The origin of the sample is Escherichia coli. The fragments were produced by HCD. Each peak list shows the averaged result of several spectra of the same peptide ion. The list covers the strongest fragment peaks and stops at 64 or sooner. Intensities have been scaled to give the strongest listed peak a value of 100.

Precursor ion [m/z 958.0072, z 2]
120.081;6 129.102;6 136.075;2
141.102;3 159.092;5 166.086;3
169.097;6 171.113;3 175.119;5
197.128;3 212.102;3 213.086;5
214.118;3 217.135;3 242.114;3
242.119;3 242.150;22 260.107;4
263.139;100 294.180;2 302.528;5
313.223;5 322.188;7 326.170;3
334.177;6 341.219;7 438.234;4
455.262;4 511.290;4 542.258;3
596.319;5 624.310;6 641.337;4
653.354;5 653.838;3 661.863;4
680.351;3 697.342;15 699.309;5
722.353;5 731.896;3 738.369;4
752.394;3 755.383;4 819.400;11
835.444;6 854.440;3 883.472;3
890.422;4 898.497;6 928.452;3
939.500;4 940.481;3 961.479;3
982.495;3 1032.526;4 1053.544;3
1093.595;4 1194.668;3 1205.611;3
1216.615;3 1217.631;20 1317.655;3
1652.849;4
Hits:
1. AGIVNWNKPLTGAASTAPF, 99%
PTMs: none
Calculated monoisotopic mass: 1913.9999 Da
Intensity explained: 58%
Bond coverage: 12 of 18
Protein match: N-succinylglutamate 5-semialdehyde dehydrogenase (astD, P76217)
Location: 424-442
Organism: Escherichia coli
Order taken from the database: A1-I3, P9-L10, G12-A13, A14-T16
Assignments: imm F 120.081, AP-CO internal 141.102, imm W 159.092, y1 166.086, AP internal 169.097, GI internal 171.113, VN internal 214.118, b3 242.150, y2 263.139, a4 313.223, y3 334.177, b4 341.219, b5-NH3 438.234, b5 455.262, PLTGAA internal 511.290, b6-NH3 624.310, b6 641.337, b13-NH3++ 653.354, b13++ 661.863, y14-NH3++ 722.353, b15-H2O++ 731.896, b7-NH3 738.369, b7 755.383, b8 883.472, y11 1032.526, b10 1093.595, b11 1194.668, b17 1652.849